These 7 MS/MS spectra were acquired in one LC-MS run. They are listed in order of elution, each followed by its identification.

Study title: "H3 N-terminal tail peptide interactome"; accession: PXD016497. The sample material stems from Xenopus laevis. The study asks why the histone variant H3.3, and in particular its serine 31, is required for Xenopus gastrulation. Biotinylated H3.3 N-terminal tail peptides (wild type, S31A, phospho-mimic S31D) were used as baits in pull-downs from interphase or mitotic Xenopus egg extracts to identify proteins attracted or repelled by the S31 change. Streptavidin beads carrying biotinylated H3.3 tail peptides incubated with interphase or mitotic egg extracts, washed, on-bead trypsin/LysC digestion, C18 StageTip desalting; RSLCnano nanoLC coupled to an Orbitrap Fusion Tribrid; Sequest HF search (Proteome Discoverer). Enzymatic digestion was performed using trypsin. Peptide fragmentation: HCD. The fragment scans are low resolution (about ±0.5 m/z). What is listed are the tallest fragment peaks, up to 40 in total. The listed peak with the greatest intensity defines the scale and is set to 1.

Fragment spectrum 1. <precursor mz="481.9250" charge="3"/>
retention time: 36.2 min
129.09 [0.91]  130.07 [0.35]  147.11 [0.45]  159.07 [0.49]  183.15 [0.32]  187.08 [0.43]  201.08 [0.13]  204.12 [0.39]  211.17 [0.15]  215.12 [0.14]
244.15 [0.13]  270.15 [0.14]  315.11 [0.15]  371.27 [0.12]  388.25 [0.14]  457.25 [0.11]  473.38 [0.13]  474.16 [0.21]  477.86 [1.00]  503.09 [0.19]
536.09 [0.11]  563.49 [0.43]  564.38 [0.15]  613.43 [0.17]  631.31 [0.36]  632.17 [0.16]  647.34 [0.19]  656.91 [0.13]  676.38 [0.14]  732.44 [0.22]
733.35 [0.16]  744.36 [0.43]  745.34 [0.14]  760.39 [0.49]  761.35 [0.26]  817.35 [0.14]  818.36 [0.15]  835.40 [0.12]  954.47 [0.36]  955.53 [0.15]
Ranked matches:
#1 MSVGDPILKDNVR (confident)
Precursor error: -1.4 ppm
Precursor neutral mass: 1442.753 Da
Order not fixed by the main ion series: G4-D5, P6-I7, N11-R13
Matched peaks: y3 at 388.25, y4 at 503.09, y5 at 631.31, y6 at 744.36, y8 at 954.47, y8^2 at 477.86, y10^2 at 563.49, y11^2 at 613.43, y12^2 at 656.91, b2-H2O at 201.08, y5 iso1 at 632.17, y6 iso1 at 745.34, y8 iso1 at 955.53

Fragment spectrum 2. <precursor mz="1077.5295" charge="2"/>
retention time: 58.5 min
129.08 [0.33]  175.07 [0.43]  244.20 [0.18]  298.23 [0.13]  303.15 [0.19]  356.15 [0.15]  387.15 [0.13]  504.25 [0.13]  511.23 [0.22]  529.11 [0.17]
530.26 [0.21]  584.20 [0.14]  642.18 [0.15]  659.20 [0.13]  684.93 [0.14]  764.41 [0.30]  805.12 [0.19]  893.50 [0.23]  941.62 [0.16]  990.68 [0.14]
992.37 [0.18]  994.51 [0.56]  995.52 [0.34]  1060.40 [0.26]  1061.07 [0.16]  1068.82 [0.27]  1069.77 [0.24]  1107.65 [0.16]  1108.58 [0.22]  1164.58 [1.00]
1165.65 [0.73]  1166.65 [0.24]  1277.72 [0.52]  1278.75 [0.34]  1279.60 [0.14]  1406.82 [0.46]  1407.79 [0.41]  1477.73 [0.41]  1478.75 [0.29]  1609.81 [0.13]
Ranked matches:
#1 NGTTGDMAELGITESFQVKR (confident)
Precursor error: +1.0 ppm
Protein's organism: Xenopus laevis
Precursor neutral mass: 2153.044 Da
Order not fixed by the main ion series: N1-G2, T4-D6, S15-F16, Q17-V18
Matched peaks: y1 at 175.07, y2 at 303.15, y4 at 530.26, y6 at 764.41, y7 at 893.50, y8 at 994.51, y9 at 1107.65, y10 at 1164.58, y11 at 1277.72, y12 at 1406.82, y13 at 1477.73, y14^2 at 805.12, y17^2 at 941.62, y18^2 at 992.37, b19^2 at 990.68, b4-H2O at 356.15, b6-NH3 at 529.11, b7-H2O at 659.20, precursor-H2O^2 at 1068.82, y8 iso1 at 995.52, y10 iso1 at 1165.65, y11 iso1 at 1278.75, y12 iso1 at 1407.79, y13 iso1 at 1478.75

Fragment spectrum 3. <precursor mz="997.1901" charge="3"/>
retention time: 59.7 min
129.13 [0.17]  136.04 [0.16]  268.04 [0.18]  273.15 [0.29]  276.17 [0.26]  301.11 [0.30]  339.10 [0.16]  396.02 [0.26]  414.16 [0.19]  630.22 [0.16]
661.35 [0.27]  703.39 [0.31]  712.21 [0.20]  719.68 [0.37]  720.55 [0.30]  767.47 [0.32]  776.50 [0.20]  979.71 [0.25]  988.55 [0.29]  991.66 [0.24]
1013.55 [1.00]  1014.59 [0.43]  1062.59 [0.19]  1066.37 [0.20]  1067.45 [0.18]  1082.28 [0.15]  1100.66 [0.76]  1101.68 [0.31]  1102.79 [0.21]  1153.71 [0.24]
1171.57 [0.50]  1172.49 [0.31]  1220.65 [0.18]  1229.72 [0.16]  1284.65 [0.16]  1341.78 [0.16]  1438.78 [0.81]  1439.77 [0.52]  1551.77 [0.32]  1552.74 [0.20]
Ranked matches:
#1 FPSNSPVTHVAANTQPGLASPAAITVTANR (fairly confident)
Precursor error: +2.3 ppm
Precursor neutral mass: 2988.548 Da
Order not fixed by the main ion series: F1-P6, V7-V10, A11-Q15, P21-I24, T25-R30
Matched peaks: y6 at 661.35, y10 at 1013.55, y11 at 1100.66, y12 at 1171.57, y13 at 1284.65, y14 at 1341.78, y15 at 1438.78, y15^2 at 719.68, b6 at 630.22, b10 at 1066.37, b15 at 1551.77, b15^2 at 776.50, y12-H2O at 1153.71, b15-H2O^2 at 767.47, b14^2 or b7-NH3 at 712.21, y25-NH3^2 or y25-H2O^2 at 1220.65, y10 iso1 at 1014.59, y11 iso1 at 1101.68, y12 iso1 at 1172.49, y15 iso1 at 1439.77, b15 iso1 at 1552.74

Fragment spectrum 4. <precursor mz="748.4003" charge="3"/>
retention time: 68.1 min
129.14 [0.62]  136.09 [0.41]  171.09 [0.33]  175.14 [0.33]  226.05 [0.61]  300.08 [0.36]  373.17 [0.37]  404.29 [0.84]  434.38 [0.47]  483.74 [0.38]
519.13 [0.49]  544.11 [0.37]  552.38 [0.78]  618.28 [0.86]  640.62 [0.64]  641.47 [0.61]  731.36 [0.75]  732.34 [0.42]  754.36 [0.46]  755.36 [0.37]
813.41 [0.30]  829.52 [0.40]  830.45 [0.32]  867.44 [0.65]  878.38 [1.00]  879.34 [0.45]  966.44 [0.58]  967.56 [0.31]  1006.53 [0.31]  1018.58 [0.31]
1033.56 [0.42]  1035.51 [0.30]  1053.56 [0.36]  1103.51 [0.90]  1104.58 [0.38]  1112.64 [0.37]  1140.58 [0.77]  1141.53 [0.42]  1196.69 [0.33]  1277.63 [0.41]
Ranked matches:
#1 WVRPSQLVSSPQFIVDGATR (confident)
Precursor error: -3.0 ppm
Protein's organism: Xenopus laevis
Precursor neutral mass: 2242.179 Da
Order not fixed by the main ion series: W1-Q6, G17-T19
Matched peaks: y1 at 175.14, y4 at 404.29, y5 at 519.13, y6 at 618.28, y7 at 731.36, y8 at 878.38, y9 at 1006.53, y10 at 1103.51, y10^2 at 552.38, y12 at 1277.63, b6 at 754.36, b7 at 867.44, b7^2 at 434.38, b8 at 966.44, b8^2 at 483.74, b9 at 1053.56, b10 at 1140.58, b14^2 at 813.41, b9-H2O or b19^2 at 1035.51, y7 iso1 at 732.34, y8 iso1 at 879.34, b8 iso1 at 967.56, y10 iso1 at 1104.58, b10 iso1 at 1141.53

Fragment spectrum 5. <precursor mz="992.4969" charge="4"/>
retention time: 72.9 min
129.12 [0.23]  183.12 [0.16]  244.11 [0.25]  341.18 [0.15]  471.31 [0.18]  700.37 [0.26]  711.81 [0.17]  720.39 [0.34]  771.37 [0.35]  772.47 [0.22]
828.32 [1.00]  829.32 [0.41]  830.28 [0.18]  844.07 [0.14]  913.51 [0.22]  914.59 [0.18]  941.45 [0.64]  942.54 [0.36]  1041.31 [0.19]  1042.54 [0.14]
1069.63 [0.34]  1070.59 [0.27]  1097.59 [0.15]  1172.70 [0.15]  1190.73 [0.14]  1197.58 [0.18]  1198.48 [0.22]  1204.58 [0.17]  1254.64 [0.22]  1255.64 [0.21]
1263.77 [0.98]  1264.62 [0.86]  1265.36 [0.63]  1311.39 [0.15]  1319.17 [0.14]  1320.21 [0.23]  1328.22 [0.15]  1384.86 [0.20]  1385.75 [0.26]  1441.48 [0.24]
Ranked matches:
#1 RLETEAAGLQQNQPSSCSSAPDLNFPLPGEKGPACLIK (fairly confident)
Precursor error: -0.8 ppm
Precursor neutral mass: 3965.958 Da
Order not fixed by the main ion series: R1-A6, P14-S15, S16-K38
Matched peaks: y23^2 at 1172.70, y27^2 at 1385.75, b6 at 700.37, b7 at 771.37, b8 at 828.32, b9 at 941.45, b9^2 at 471.31, b11 at 1197.58, b12 at 1311.39, b13^2 at 720.39, a9 at 913.51, a1 or y1-H2O at 129.12, b10 or b21-H2O^2 at 1069.63, b7 iso1 at 772.47, b9 iso1 at 942.54

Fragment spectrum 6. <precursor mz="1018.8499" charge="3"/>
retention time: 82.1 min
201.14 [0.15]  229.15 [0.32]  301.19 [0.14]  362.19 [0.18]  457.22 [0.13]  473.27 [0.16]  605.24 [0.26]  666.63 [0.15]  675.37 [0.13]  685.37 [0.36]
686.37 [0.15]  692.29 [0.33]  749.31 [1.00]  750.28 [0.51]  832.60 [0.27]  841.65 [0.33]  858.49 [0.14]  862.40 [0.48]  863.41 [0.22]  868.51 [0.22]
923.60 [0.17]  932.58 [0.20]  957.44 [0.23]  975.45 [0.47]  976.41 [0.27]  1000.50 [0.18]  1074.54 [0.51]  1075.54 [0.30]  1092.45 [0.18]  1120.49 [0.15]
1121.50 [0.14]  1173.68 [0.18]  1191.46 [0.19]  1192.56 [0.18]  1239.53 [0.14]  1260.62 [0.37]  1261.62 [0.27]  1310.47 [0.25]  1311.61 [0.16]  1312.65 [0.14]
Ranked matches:
#1 VEVETGKDVYAGTMNSISVVLIGSGGESQK (confident)
Precursor error: +1.7 ppm
Precursor neutral mass: 3053.528 Da
Order not fixed by the main ion series: V1-E2, V3-E4, T5-D8, G12-T13, M14-S16, G25-E27, S28-K30
Matched peaks: y3 at 362.19, y6 at 605.24, y7 at 692.29, y8 at 749.31, y9 at 862.40, y10 at 975.45, y11 at 1074.54, y12 at 1173.68, y13 at 1260.62, b2 at 229.15, b4 at 457.22, b8 at 858.49, b9 at 957.44, b10 at 1120.49, b11 at 1191.46, b13^2 at 675.37, b16^2 at 841.65, y4-H2O at 473.27, y19-H2O^2 at 923.60, b16-H2O^2 at 832.60, a2 at 201.14, y19^2 or b18-H2O^2 at 932.58, y8 iso1 at 750.28, y9 iso1 at 863.41, y10 iso1 at 976.41, y11 iso1 at 1075.54, b11 iso1 at 1192.56, y13 iso1 at 1261.62

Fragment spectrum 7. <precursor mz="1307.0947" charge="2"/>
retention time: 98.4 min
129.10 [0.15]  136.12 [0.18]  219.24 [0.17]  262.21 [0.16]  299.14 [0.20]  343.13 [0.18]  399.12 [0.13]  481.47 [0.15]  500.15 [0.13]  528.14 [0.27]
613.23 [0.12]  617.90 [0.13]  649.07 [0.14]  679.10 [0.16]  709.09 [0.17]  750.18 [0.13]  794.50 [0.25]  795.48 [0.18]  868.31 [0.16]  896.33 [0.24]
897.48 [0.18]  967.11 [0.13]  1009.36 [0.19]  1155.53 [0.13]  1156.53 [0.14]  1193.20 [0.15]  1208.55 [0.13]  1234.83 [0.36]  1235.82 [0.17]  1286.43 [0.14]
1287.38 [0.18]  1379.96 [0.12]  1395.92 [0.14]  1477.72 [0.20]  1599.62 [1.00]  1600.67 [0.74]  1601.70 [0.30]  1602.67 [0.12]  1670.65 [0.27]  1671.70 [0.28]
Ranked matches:
#1 FVSISDMYAPTDMGTESQMFISR (fairly confident)
Precursor error: +5.8 ppm
Protein's organism: Xenopus laevis
Precursor neutral mass: 2612.175 Da
Order not fixed by the main ion series: F1-D6, M7-Y8, P10-D12, G14-E16, S17-I21, S22-R23
Matched peaks: y2 at 262.21, y7 at 868.31, y10 at 1155.53, y11 at 1286.43, y14 at 1599.62, y15 at 1670.65, b6 at 649.07, a2 at 219.24, imm(Y) at 136.12, y14 iso1 at 1600.67, y15 iso1 at 1671.70